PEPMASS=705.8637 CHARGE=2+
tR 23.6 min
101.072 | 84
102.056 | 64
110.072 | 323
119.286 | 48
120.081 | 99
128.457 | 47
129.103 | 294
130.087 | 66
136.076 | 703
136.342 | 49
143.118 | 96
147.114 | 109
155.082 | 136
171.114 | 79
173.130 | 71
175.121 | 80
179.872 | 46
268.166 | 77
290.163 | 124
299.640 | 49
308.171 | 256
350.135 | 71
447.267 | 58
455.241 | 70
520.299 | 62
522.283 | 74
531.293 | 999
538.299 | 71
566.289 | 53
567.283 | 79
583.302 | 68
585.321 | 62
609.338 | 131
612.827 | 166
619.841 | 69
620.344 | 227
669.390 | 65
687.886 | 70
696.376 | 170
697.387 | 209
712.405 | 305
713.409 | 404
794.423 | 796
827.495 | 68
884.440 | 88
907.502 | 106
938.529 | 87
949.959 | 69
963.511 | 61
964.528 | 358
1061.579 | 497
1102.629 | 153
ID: ADYPGIGQATVYR
Estimated probability: 90%
PTMs: none
Monoisotopic mass: 1409.6939 Da
Bonds covered: 8 of 12
Peaks accounted for: {"531.293": "y10++", "794.423": "y7+", "136.076": "imm Y", "1061.579": "y10+", "964.528": "y9+", "612.827": "y11++", "155.082": "PG internal", "609.338": "y5+", "907.502": "y8+", "101.072": "imm Q", "175.121": "y1+", "268.166": "PGI internal", "522.283": "y10-H2O++", "538.299": "y4+", "350.135": "b3+"}
Further peaks fit a co-eluting peptide: GLHFQLPPATQAK (2+, m/z 704.40): y1+ 147.114, b2+ 171.114, b3+ 308.171, b4+ 455.241, b5+ 583.302, y7+ 712.405

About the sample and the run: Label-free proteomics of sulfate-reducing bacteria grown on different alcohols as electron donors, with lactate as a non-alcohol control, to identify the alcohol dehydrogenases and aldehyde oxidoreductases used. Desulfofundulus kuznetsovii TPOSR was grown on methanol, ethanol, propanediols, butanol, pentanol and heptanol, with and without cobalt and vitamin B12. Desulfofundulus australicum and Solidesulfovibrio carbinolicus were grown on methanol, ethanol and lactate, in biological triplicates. The proteins underwent trypsin digestion. Instrument: Orbitrap Exploris 480 (fragmentation by HCD).